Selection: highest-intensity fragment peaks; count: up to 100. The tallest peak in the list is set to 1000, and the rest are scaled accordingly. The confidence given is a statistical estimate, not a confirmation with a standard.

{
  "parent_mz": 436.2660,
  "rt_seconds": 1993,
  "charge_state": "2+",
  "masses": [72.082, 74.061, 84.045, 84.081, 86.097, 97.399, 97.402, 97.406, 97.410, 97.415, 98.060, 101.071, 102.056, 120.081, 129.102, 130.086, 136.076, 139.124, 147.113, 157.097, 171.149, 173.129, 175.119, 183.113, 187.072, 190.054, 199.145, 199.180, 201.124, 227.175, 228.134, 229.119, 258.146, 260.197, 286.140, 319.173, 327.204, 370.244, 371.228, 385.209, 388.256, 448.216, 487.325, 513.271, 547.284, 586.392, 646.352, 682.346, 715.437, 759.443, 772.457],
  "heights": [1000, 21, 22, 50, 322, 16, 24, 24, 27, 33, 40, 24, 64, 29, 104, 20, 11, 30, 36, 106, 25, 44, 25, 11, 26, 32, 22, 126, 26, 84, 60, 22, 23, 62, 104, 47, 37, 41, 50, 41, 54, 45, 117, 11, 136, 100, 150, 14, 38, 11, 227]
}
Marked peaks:
147.113: y1
260.197: y2
388.256: y3
487.325: y4
586.392: y5
715.437: y6
772.457: y7
157.097: b2
286.140: b3
385.209: b4
130.086: y1-NH3
370.244: y3-H2O
371.228: y3-NH3
129.102: a2
258.146: a3
171.149: VV-CO internal
187.072: GE internal
199.145: VV internal
201.124: EV-CO internal
228.134: VQ internal
229.119: EV internal
327.204: VVQ internal
72.082: V immonium
84.045: E-H2O immonium
84.081: K-NH3 immonium
86.097: L/I immonium
101.071: Q immonium
102.056: E immonium
Candidates:
1. VGEVVQLK 99%
Formula: C39H70N10O12
Calculated mass: 870.5175 Da
Explained intensity: 74%
Bond coverage: 7 of 7
Neutral mass: 870.517 Da

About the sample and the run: Organism: Schistosoma mansoni. Recorded for this sample: material: esophageal fragment; time: adult, 45 days after mouse infection. Proteins were proteolysed with trypsin.